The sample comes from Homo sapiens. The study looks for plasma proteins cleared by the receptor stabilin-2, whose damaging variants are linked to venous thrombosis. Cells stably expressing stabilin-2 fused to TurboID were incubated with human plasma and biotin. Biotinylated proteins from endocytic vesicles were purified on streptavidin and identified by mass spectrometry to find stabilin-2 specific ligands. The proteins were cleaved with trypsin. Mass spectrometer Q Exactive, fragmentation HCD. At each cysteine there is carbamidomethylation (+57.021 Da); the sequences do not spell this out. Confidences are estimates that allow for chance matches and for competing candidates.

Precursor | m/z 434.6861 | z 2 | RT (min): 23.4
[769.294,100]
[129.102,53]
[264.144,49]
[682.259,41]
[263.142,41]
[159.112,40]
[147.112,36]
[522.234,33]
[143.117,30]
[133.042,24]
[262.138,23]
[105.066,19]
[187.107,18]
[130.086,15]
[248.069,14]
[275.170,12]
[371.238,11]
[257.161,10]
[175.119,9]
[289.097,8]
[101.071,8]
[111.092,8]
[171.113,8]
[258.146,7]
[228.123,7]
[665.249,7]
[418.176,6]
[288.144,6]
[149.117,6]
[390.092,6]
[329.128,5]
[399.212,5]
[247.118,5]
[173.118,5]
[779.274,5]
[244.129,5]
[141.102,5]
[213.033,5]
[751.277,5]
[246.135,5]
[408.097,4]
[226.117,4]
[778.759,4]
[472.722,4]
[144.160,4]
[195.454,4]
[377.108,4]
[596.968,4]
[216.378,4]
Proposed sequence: VSCSCQK, probability 0.99
Mods: only the fixed ones
Elemental formula: C32H57N11O13S2
Mass error: -0.3 ppm
Bonds covered: 5 of 6
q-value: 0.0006
Protein match: Stabilin-2 (STAB2, Q8WWQ8)
Protein positions: 2106-2112
Taxon: Homo sapiens
Measured neutral mass: 867.358 Da
Fragment ions:
[769.294,100] (y6)
[129.102,53] (y1-H2O)
[264.144,49] (none)
[682.259,41] (y5)
[263.142,41] (none)
[159.112,40] (a2)
[147.112,36] (y1)
[522.234,33] (y4)
[143.117,30] (none)
[133.042,24] (Imm-C(cam))
[262.138,23] (none)
[105.066,19] (none)
[187.107,18] (b2)
[130.086,15] (y1-NH3)
[248.069,14] (internal SC)
[275.170,12] (y2)
[371.238,11] (none)
[257.161,10] (y2-H2O)
[175.119,9] (none)
[289.097,8] (internal CQ)
[101.071,8] (Imm-Q)
[111.092,8] (none)
[171.113,8] (none)
[258.146,7] (y2-NH3)
[228.123,7] (none)
[665.249,7] (none)
[418.176,6] (y3-NH3)
[288.144,6] (none)
[149.117,6] (none)
[390.092,6] (none)
[329.128,5] (b3-H2O)
[399.212,5] (none)
[247.118,5] (none)
[173.118,5] (none)
[779.274,5] (none)
[244.129,5] (none)
[141.102,5] (none)
[213.033,5] (none)
[751.277,5] (y6-H2O)
[246.135,5] (none)
[408.097,4] (internal CSC)
[226.117,4] (none)
[778.759,4] (none)
[472.722,4] (none)
[144.160,4] (none)
[195.454,4] (none)
[377.108,4] (none)
[596.968,4] (none)
[216.378,4] (none)